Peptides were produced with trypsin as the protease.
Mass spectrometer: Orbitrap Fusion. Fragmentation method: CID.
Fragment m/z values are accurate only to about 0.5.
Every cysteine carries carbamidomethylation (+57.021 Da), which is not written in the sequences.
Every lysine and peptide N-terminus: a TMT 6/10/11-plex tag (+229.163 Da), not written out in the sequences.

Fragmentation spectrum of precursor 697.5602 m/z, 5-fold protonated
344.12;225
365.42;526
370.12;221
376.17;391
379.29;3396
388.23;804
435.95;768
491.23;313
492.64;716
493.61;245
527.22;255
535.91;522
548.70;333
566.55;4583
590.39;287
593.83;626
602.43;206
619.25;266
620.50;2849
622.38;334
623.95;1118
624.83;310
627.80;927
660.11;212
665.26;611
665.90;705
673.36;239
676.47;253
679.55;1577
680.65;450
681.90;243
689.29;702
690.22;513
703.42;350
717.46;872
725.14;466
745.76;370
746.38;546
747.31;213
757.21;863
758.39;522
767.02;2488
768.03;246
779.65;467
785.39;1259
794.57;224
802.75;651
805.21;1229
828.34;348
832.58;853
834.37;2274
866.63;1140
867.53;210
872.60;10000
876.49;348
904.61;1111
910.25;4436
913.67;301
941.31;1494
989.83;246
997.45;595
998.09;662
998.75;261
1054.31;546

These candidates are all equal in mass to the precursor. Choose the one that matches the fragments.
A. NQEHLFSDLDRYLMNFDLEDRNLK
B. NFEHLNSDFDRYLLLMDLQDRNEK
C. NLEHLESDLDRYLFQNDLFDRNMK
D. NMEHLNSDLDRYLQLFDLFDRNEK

B = NFEHLNSDFDRYLLLMDLQDRNEK. Counting the matched b and y ions gives 7 for A, 35 for B, 4 for C and 4 for D.

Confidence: secure
Explained peaks: 376.17 = y1; 619.25 = y3; 388.23 = y4(2+); 566.55 = y7(2+); 623.95 = y8(2+); 679.55 = y14(3+); 767.02 = y16(3+); 805.21 = y17(3+); 834.37 = y18(3+); 910.25 = y20(3+); 344.12 = b1; 491.23 = b2; 620.50 = b3; 757.21 = b4; 379.29 = b4(2+); 941.31 = b13(2+); 785.39 = b17(3+); 627.80 = b13(3+) or y13(3+); 872.60 = y19(3+) or y5-H2O